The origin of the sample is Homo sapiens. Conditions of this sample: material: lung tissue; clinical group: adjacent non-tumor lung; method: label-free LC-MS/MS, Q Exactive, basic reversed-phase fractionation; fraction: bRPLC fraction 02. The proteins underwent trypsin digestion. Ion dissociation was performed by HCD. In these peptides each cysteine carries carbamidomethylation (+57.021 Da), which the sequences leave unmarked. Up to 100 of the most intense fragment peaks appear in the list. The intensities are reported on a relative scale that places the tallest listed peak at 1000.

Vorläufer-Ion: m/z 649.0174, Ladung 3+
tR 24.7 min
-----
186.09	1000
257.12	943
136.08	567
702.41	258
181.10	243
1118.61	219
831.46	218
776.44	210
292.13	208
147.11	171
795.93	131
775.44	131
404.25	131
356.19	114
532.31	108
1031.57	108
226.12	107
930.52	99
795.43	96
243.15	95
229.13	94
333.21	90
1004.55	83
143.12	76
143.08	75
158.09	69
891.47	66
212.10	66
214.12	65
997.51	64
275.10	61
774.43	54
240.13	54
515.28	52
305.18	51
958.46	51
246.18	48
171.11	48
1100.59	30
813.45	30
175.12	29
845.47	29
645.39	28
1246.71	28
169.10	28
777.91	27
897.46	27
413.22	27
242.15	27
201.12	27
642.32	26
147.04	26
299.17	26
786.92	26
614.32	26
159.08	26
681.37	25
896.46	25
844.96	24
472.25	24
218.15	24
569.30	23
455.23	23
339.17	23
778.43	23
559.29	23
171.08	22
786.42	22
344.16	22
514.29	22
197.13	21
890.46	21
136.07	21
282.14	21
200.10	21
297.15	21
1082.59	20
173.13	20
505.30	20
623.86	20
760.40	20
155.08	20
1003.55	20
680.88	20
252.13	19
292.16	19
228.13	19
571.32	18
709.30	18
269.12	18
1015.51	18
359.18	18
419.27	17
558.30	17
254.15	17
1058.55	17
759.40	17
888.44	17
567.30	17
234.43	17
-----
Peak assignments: 147.11 [y1] | 246.18 [y2] | 333.21 [y3] | 404.25 [y4] | 532.31 [y5] | 645.39 [y6] | 702.41 [y7] | 831.46 [y8] | 930.52 [y9] | 1031.57 [y10] | 1118.61 [y11] | 1246.71 [y12] | 623.86 [y12^2] | 680.88 [y13^2] | 795.43 [y16^2] | 844.96 [y17^2] | 186.09 [b2] | 257.12 [b3] | 356.19 [b4] | 413.22 [b5] | 1015.51 [b11] | 514.29 [y5-18] | 515.28 [y5-17] | 813.45 [y8-18] | 1100.59 [y11-18] | 786.42 [y16-18^2] | 786.92 [y16-17^2] | 896.46 [b10-18] | 997.51 [b11-18] | 642.32 [b14-17^2] | 158.09 [a2] | 229.13 [a3] | 143.08 [int. AA] | 143.12 [int. AV-28] | 159.08 [int. GT] | 171.11 [int. AV] | 173.13 [int. TV-28] | 200.10 [int. QA] | 201.12 [int. TV] | 228.13 [int. AVG] | 242.15 [int. IQ] | 243.15 [int. NK] | 299.17 [int. GIQ] | 344.16 [int. GTAN] | 795.93 [y16^2+i] | 845.47 [y17^2+i] | 897.46 [b10-18+i]
Matches:
#1 (+43.01)-AAAVGTANKSTVEGIQASVK - 0.99
PTMs: carbamylation on the N-terminus; Calculated monoisotopic mass: 1944.0276 Da; Error: +1.4 ppm; Bond coverage: 17 of 19; Protein's organism: Homo sapiens; Precursor neutral mass: 1944.030 Da; Residues whose order the peaks leave open: A1-A2, T6-A7